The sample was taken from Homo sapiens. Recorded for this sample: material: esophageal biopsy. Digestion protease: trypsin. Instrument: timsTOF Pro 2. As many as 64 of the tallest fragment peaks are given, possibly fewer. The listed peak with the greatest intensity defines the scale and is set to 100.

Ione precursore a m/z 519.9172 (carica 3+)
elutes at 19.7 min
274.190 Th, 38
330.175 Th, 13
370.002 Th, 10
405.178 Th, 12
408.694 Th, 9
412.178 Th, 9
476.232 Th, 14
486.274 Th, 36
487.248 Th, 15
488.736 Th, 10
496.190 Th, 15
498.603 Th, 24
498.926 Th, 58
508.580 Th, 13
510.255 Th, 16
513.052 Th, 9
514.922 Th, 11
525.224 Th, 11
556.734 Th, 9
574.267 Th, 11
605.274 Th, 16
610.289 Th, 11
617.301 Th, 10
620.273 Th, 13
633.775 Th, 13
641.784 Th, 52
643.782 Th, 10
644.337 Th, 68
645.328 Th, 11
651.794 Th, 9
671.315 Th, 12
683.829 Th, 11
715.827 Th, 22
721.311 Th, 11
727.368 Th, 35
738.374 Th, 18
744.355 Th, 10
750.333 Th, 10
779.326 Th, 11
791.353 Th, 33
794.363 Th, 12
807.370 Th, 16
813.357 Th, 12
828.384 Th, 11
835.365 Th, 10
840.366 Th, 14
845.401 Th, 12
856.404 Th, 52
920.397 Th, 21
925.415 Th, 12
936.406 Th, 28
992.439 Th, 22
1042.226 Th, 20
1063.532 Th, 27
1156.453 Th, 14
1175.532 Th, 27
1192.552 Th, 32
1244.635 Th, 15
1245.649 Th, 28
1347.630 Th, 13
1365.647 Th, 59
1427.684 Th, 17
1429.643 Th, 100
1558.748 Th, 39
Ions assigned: 274.190 (y2 +VR), 486.274 (y4 +PD), 644.337 (y6 +GT), 807.370 (y7 +M[Dioxidation]), 936.406 (y8 +E), 641.784 (y11^2 +AM[Oxidation]K), 1429.643 (y12 +F), 1365.647 (y12-64), 330.175 (b3-17), 476.232 (b4-18), 633.775 (b11-18^2), 405.178 (internal-M[Oxidation]KE)
Candidates:
  KFAM[Oxidation]KEM[Dioxidation]GTPDVR | very likely
Mods: oxidation on M4 and dioxidation on M7
Formula: C65H108N18O22S2
Precursor mass error: -1.9 ppm
Bonds covered: 7 of 12
Protein match: Large ribosomal subunit protein eL31 (RPL31, P62899)
Residues: 51-63
Organism: Homo sapiens